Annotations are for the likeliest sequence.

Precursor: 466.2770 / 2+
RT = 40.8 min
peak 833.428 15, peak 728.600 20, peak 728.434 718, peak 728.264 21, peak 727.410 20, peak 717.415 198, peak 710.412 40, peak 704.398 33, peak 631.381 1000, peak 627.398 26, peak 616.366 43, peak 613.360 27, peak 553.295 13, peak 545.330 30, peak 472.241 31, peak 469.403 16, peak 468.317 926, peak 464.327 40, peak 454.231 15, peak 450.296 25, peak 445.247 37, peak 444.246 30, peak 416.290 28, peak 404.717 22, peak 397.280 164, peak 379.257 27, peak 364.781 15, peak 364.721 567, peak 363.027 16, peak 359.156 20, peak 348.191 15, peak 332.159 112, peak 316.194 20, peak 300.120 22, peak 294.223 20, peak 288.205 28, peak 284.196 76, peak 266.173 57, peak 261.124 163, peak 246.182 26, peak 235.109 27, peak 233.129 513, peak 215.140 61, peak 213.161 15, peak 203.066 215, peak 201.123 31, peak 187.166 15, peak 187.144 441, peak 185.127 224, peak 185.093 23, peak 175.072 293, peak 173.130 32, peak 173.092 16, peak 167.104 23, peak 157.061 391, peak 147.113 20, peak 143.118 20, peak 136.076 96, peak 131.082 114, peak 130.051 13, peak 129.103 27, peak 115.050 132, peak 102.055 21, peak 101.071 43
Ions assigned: 147.113 -> y1 +K, 246.182 -> y2 +V, 416.290 -> y4 +GL, 545.330 -> y5 +E, 616.366 -> y6 +A, 717.415 -> y7 +T, 215.140 -> b2 +TL, 129.103 -> y1-H2O, 187.144 -> a2, 102.055 -> E immonium
Rank 1: TLTAEGLVK [very likely, 90%]
PTMs: none | Matched intensity: 12% | Bond coverage: 6 of 8 | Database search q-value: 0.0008

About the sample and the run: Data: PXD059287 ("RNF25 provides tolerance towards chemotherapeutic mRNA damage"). The sample analysed here came from Homo sapiens. Protein cleavage by trypsin. The fragmentation method was HCD, and the measurements were made on Q Exactive Plus.